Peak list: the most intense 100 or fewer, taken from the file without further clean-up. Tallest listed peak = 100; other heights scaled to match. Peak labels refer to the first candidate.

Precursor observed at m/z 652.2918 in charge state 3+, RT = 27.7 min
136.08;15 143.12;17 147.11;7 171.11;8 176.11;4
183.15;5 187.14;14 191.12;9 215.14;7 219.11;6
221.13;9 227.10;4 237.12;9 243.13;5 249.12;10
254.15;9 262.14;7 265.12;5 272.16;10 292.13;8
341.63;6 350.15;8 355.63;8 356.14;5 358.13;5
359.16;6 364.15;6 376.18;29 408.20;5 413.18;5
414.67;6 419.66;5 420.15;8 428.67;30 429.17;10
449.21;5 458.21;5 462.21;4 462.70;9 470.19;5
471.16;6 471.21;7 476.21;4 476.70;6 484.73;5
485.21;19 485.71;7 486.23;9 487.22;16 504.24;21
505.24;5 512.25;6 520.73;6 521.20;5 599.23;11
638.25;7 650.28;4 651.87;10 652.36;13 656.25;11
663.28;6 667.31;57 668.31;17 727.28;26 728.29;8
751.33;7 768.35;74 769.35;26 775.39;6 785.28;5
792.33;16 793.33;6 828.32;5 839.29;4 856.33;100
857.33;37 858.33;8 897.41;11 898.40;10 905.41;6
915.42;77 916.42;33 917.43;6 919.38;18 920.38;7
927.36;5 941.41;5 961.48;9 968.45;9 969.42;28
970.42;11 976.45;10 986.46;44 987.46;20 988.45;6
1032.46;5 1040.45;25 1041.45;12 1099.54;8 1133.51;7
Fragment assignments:
147.11: y1 +K
262.14: y2 +D
376.18: y3 +N
504.24: y4 +Q
667.31: y5 +Y
768.35: y6 +T
915.42: y7 +F
458.21: y7²⁺
986.46: y8 +A
1099.54: y9 +L
356.14: b3 +AM[Oxidation]H
471.16: b4 +D
599.23: b5 +Q
656.25: b6 +G
727.28: b7 +A
364.15: b7²⁺
856.33: b8 +E
428.67: b8²⁺
969.42: b9 +L
485.21: b9²⁺
1040.45: b10 +A
520.73: b10²⁺
359.16: y3-NH3
486.23: y4-H2O
487.22: y4-NH3
650.28: y5-NH3
751.33: y6-NH3
897.41: y7-H2O
898.40: y7-NH3
449.21: y7-H2O²⁺
968.45: y8-H2O
484.73: y8-H2O²⁺
663.28: b7-CH4SO
355.63: b7-NH3²⁺
792.33: b8-CH4SO
839.29: b8-NH3
419.66: b8-H2O²⁺
420.15: b8-NH3²⁺
905.41: b9-CH4SO
476.21: b9-H2O²⁺
476.70: b9-NH3²⁺
976.45: b10-CH4SO
828.32: a8
941.41: a9
191.12: internal AF-CO
215.14: internal EL-CO
219.11: internal AF
221.13: internal FT-CO
237.12: internal TY-CO
243.13: internal EL
249.12: internal FT
265.12: internal TY
292.13: internal YQ
358.13: internal QND
521.20: internal YQND
136.08: Imm-Y
429.17: b8²⁺ M+1
485.71: b9²⁺ M+1
505.24: y4 M+1
668.31: y5 M+1
728.29: b7 M+1
769.35: y6 M+1
793.33: b8-CH4SO M+1
857.33: b8 M+1
858.33: b8 M+2
916.42: y7 M+1
917.43: y7 M+2
970.42: b9 M+1
987.46: y8 M+1
988.45: y8 M+2
1041.45: b10 M+1
Best match: AM[Oxidation]HDQGAELAFTYQNDK (0.99)
Theoretical neutral mass: 1953.8527 Da
Error: +0.4 ppm
Bond coverage: 14 of 16
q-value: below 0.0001
Protein match: Enoyl-[acyl-carrier-protein] reductase [NADH] (fabI, A0A6L9JFZ7)
Residues the ladder does not order: A1-H3

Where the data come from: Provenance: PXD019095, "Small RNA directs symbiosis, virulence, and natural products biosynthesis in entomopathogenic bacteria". This sample is of Photorhabdus laumondii origin. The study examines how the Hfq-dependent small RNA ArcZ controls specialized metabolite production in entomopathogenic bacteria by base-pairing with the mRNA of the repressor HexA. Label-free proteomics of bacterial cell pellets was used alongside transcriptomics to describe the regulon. The digestion used trypsin. MS/MS acquired on Q Exactive.